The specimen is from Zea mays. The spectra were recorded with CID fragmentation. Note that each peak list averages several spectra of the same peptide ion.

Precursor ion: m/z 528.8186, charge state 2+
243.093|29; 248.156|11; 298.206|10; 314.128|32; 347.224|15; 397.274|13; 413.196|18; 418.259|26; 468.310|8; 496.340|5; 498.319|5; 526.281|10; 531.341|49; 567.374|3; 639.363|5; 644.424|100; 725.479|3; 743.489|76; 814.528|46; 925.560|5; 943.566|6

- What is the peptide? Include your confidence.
  [Acetyl]-AEAVLLAVTK - secure, 99%

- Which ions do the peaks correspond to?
  248.156: y2, 347.224: y3, 418.259: y4, 531.341: y5, 644.424: y6, 743.489: y7, 814.528: y8, 943.566: y9, 243.093: b2, 314.128: b3, 413.196: b4, 526.281: b5, 639.363: b6, 725.479: y7-H2O, 925.560: y9-H2O, 298.206: LLA internal, 397.274: AVLL internal

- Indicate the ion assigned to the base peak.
  m/z: 644.424 | Ion: y6 | Description: the last 6 residues (LLAVTK), charge 1+

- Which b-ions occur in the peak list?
  b2, b3, b4, b5 and b6.

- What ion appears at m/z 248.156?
  For m/z 248.156, the assignment is y2: the last 2 residues (TK), charge 1+.